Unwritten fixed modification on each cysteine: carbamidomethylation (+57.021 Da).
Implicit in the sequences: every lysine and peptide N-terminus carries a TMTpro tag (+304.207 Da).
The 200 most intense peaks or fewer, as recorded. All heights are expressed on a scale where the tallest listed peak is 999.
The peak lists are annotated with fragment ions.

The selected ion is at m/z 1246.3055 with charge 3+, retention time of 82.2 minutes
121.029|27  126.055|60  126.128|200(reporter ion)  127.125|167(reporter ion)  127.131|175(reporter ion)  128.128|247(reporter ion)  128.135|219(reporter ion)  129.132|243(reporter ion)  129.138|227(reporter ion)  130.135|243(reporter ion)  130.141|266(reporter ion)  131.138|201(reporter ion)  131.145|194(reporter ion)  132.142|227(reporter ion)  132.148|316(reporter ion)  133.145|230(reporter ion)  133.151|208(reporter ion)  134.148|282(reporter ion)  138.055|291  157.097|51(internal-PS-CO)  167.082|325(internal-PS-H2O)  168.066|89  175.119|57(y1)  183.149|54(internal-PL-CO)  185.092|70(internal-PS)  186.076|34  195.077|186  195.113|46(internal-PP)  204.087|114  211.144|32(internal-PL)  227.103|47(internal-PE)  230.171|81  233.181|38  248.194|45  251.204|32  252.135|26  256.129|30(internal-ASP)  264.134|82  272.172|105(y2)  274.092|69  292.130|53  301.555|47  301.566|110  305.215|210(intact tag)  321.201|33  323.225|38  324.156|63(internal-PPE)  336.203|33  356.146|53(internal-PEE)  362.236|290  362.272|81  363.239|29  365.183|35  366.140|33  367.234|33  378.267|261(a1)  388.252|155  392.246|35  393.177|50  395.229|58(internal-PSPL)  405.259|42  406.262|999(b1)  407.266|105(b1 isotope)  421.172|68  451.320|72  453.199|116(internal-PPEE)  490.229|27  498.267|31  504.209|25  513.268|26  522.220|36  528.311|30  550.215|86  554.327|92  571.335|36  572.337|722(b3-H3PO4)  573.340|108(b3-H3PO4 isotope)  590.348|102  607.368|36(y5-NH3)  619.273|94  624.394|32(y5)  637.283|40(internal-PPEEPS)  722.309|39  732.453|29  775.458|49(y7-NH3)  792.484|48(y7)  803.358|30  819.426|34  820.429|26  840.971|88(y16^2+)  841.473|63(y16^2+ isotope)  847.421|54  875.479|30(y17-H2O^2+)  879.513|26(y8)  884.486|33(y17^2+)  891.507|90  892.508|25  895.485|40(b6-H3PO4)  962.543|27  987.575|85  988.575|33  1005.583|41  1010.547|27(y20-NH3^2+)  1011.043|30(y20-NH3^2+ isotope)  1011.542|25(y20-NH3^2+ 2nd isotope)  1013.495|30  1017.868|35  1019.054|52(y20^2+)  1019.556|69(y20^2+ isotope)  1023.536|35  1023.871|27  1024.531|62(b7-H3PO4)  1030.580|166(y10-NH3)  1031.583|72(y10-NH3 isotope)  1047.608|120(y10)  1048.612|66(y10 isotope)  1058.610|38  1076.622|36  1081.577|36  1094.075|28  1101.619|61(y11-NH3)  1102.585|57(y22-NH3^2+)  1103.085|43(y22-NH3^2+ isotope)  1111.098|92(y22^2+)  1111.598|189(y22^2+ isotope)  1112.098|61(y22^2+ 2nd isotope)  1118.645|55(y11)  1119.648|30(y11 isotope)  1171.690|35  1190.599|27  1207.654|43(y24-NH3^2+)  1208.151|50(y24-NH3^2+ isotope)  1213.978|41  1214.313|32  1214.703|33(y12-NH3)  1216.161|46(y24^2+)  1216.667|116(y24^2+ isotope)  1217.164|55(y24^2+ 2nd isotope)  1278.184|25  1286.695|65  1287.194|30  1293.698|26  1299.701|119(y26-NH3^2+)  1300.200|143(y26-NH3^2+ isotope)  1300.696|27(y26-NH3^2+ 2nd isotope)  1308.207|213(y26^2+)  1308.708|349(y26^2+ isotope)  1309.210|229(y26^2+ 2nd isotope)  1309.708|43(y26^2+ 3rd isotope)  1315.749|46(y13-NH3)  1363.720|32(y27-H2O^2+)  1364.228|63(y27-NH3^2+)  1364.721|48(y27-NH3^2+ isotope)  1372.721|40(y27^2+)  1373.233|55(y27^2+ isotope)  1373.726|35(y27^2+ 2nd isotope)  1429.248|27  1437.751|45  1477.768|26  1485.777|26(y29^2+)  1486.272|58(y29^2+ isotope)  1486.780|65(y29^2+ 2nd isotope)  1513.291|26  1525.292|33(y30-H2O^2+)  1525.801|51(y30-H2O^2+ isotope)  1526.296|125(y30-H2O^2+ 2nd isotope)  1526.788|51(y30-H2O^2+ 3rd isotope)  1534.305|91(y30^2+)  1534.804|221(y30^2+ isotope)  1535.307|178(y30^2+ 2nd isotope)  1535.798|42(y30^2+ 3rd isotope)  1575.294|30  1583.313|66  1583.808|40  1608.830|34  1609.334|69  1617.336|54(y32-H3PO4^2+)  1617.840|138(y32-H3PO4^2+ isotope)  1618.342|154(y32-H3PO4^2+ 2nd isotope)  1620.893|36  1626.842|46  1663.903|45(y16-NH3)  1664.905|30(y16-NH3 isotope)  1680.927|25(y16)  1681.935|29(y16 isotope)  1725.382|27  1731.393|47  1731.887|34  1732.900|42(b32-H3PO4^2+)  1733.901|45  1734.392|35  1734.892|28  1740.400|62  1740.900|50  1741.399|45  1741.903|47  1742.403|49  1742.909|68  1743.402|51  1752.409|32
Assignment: TPS[+79.9663]PPEEPSPLPSPTASPNHTLAPASPAPVRPR, probability 90%
Molecular formula: C156[13C]7H260N43[15N]2O53P | Matched intensity: 70% | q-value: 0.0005 | Measured neutral mass: 3735.895 Da | Order not fixed by the main ion series: P2-S3, P5-E6, P8-S9, P10-L11, P12-S13, P14-A16, P18-L22, P24-A25, P27-A28, P29-R31

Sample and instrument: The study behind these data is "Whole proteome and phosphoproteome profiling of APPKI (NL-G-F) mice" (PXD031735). The material is from Mus musculus. Sample details: material: brain. Protease used: trypsin. Fragmentation by HCD; spectra measured on Q Exactive HF.